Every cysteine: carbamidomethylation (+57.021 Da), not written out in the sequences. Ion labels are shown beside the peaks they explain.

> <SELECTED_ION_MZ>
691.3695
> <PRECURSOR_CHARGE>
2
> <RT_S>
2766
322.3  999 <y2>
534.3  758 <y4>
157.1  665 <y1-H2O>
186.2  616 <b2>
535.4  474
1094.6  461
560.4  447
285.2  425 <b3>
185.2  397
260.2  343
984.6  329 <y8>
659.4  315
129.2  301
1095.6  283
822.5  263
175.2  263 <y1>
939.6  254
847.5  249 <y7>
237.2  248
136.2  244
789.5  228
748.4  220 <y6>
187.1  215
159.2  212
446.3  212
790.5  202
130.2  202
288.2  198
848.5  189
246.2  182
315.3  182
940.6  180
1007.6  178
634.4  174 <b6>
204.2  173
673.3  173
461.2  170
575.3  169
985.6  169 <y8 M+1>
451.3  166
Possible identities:
- ANVIHVVDPDFR: confident, 99%
Elemental formula: C62H96N18O18
Calculated monoisotopic mass: 1380.7150 Da
Precursor error: +6.8 ppm
Backbone bonds with an ion: 8 of 11
Protein: Macro domain-containing protein (Tb11.01.1900, Q383R5)
Position in protein: 152-163
Taxon: Trypanosoma brucei

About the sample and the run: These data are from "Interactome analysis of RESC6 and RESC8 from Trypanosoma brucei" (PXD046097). Sample origin: Trypanosoma brucei. The sample: strain: procyclic form 29-13; material: mitochondrial extract; extract: streptavidin pulldown of biotinylated proteins; genotype: RESC8-TurboID, RESC14 RNAi. For digestion, trypsin was used. Fragmentation by HCD; spectra measured on Orbitrap Fusion Lumos. MS2 resolution: low (0.5 m/z tolerance).